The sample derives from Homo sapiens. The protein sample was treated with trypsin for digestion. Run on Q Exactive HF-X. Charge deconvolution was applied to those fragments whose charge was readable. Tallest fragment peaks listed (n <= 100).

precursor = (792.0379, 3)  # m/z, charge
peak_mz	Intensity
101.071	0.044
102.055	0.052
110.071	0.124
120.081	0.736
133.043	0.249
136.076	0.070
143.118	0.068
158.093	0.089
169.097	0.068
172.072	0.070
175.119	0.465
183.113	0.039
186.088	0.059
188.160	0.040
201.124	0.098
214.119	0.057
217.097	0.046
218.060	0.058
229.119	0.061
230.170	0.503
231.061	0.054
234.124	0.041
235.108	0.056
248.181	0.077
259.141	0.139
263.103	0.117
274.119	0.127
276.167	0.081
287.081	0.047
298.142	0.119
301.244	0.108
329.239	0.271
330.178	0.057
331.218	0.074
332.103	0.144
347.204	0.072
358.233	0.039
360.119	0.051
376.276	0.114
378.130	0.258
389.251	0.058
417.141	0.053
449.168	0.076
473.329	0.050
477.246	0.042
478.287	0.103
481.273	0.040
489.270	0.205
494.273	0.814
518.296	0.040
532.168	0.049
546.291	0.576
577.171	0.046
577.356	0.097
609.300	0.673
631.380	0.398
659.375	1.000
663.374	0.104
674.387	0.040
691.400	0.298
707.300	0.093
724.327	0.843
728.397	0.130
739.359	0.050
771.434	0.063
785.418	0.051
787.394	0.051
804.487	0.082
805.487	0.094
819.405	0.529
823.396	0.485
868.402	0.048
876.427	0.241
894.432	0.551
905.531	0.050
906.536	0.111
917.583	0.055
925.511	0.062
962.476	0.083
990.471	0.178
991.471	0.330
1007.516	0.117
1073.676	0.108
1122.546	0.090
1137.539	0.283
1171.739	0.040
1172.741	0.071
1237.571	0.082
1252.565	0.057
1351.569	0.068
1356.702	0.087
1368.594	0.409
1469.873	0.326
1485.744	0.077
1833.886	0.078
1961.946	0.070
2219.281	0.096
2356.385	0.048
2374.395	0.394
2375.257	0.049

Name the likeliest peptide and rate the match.
[TMT6plex]-VC[Carbamidomethyl]GLC[Carbamidomethyl]GNFDDIAVN[Deamidated]DFATR
Probability correct: 99%
Also possible: nothing close

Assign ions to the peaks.
F immonium 120.081
C(cam) immonium 133.043
y1-17 158.093
internal-GN 172.072
y1 175.119
internal-DI-28 201.124
internal-C[Carbamidomethyl]G 218.060
internal-DI 229.119
whole tag 230.170
internal-DD 231.061
internal-FD-28 235.108
y2-17 259.141
internal-FD 263.103
y2 276.167
a1 301.244
b1 329.239
y3-17 330.178
internal-C[Carbamidomethyl]GN 332.103
y3 347.204
internal-FDD 378.130
internal-N[Deamidated]DFA 449.168
y4-17 477.246
b2 489.270
y4 494.273
a3 518.296
b3 546.291
y5 609.300
a4 631.380
b4 659.375
y6-17 707.300
y6 724.327
b5 819.405
y7 823.396
b6 876.427
y8 894.432
a7 962.476
b7 990.471
y9 1007.516
y10 1122.546
b8 1137.539
y11 1237.571
b9 1252.565

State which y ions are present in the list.
y1, y2, y3, y4, y5, y6, y7, y8, y9, y10 and y11.

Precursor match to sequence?
Error -0.6 ppm vs. calculated m/z 792.0384.